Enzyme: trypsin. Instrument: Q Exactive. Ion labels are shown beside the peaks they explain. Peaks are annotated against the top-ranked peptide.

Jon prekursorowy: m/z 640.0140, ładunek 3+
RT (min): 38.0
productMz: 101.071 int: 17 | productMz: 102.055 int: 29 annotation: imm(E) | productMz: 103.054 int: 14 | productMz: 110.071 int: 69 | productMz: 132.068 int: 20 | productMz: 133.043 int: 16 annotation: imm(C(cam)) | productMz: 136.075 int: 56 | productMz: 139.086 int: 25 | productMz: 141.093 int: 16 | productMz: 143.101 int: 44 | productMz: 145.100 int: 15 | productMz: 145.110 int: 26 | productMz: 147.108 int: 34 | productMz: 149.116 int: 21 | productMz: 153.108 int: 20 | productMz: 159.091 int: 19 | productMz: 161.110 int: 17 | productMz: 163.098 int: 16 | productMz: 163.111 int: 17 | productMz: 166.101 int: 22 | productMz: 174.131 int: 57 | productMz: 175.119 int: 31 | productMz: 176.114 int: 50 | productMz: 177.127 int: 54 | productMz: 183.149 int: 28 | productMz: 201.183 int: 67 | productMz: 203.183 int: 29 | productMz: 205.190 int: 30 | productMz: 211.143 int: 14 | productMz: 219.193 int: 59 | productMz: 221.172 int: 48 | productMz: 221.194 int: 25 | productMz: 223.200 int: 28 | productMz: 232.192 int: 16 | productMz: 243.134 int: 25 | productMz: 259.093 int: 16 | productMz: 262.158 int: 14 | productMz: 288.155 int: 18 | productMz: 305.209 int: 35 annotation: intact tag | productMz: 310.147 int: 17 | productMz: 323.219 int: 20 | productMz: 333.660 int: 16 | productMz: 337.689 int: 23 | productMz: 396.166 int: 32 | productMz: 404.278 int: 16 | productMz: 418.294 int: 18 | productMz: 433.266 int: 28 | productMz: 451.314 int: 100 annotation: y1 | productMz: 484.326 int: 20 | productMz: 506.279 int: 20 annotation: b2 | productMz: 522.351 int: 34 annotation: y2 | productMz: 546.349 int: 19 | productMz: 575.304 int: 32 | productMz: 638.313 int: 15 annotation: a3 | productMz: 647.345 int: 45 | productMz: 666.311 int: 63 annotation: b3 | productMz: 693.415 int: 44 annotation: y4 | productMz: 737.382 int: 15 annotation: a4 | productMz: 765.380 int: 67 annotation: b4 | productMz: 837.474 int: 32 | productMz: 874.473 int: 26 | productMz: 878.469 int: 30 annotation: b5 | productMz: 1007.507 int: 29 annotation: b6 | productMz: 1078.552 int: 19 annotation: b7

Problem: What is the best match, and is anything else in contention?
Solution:
1) [+304.2054]-SNC[+57.0215]VLEAFGNAK[+304.2054]: high

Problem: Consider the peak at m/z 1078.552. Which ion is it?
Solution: Peak m/z 1078.552 -> b7: the first 7 residues (SNCVLEA), charge 1+.

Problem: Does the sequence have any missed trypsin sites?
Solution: No missed sites.